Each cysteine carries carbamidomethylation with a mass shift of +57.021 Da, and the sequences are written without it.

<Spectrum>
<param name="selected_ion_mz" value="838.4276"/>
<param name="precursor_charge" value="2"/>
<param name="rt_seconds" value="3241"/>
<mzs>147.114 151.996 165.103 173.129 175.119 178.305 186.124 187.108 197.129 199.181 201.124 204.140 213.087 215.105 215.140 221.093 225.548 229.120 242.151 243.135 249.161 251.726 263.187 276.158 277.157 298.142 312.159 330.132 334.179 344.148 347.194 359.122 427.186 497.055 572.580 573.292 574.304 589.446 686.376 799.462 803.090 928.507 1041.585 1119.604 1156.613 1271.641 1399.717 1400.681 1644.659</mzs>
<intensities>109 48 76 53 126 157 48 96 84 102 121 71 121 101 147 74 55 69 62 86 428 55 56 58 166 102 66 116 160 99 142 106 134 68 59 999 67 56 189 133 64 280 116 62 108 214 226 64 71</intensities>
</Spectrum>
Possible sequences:
  IYGADDIELLPEAQ[Deamidated]K: 99%
Modifications: deamidation on Q14
Molecular formula: C75H118N16O27
Error: +3.2 ppm
Share of listed intensity explained: 70%
Cleavages seen: 12 of 14
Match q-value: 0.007
Observed mass: 1674.841 Da
Fragment assignments: 147.114 = y_1, 201.124 = int(DI-28), 215.140 = int(IE-28), 221.093 = int(YG), 229.120 = int(DI), 243.135 = int(IE), 249.161 = a_2, 276.158 = y_2, 277.157 = b_2, 298.142 = int(PEA), 330.132 = int(EAQ[Deamidated]), 334.179 = b_3, 344.148 = int(DDI), 347.194 = y_3, 359.122 = int(GADD), 427.186 = int(PEAQ[Deamidated]), 573.292 = y_5, 686.376 = y_6, 799.462 = y_7, 928.507 = y_8, 1041.585 = y_9, 1156.613 = y_10, 1271.641 = y_11, 1399.717 = y_13

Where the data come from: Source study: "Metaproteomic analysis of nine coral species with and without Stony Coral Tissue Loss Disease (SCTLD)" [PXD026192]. The sample: organism: Colpophyllia natans; material: coral nubbin (tissue with skeleton). Digested with trypsin. Acquisition instrument: Orbitrap Fusion Lumos.